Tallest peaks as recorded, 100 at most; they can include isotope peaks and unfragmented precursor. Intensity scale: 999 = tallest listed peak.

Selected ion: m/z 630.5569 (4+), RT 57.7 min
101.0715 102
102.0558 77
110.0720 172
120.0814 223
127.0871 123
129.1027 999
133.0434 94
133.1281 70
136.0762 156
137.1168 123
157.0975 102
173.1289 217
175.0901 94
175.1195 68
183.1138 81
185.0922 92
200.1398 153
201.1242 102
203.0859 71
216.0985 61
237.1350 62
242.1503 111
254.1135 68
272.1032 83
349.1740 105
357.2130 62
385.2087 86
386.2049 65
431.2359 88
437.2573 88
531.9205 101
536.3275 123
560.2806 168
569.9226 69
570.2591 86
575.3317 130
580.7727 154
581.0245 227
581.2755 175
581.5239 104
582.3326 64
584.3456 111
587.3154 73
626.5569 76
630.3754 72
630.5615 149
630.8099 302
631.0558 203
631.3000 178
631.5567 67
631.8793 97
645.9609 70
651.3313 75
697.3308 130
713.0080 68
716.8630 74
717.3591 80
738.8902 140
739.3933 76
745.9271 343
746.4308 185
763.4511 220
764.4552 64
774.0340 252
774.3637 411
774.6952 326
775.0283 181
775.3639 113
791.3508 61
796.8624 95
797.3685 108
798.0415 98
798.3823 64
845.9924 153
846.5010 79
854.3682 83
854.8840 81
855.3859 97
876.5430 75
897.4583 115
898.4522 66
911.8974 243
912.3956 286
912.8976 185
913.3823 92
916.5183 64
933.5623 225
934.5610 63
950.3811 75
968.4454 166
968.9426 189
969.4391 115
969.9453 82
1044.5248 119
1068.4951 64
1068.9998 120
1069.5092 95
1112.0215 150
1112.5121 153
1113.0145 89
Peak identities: y_1 at 175.1195, y_3 at 431.2359, y_4 at 560.2806, y_5 at 697.3308, y_5++ at 349.1740, y_7 at 897.4583, y_8 at 1044.5248, y_10++ at 651.3313, y_11++ at 716.8630, y_12++ at 796.8624, y_13++ at 854.3682, y_13+++ at 569.9226, y_14++ at 911.8974, y_15++ at 968.4454, y_15+++ at 645.9609, y_17++ at 1068.4951, y_18++ at 1112.0215, y_19+++ at 774.0340, y_19++++ at 580.7727, b_2 at 200.1398, b_6 at 584.3456, b_15++ at 855.3859, b_2-NH3 at 183.1138, precursor++++ at 630.5615, int PSSL at 385.2087, immonium Q at 101.0715, immonium E at 102.0558, immonium H at 110.0720, immonium F at 120.0814, immonium C(cam) at 133.0434, y_13+++ iso1 at 570.2591, y_19++++ iso1 at 581.0245, y_19++++ iso2 at 581.2755, y_19++++ iso3 at 581.5239, precursor++++ iso1 at 630.8099, precursor++++ iso2 at 631.0558, y_11++ iso1 at 717.3591, y_19+++ iso1 at 774.3637, y_19+++ iso2 at 774.6952, y_19+++ iso3 at 775.0283, y_12++ iso1 at 797.3685, y_14++ iso1 at 912.3956, y_14++ iso2 at 912.8976, y_15++ iso1 at 968.9426, y_15++ iso2 at 969.4391, y_15++ iso3 at 969.9453, y_17++ iso1 at 1068.9998, y_17++ iso2 at 1069.5092
Proposed peptide: KAPSSLIDDC[+57.0215]MEKFSLHEQQR, probability 99%
Elemental formula: C106H171N31O36S2
Calculated monoisotopic mass: 2518.1944 Da
Mass error: +1.6 ppm
Matched intensity: 52%
Bond coverage: 16 of 20
From protein: TBC1 domain family member 4 (TBC1D4, O60343)
Species: Homo sapiens
Neutral mass: 2518.198 Da

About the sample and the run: The analysed material came from Homo sapiens. Experimental condition: extract: whole proteome; method: triplex SILAC (light/medium/heavy), basic reversed-phase fractionation, Q Exactive; silac mix: light DMSO, medium lenalidomide 1 uM, heavy lenalidomide 10 uM; fraction: 12. Digestion was done with trypsin. Fragmentation: HCD.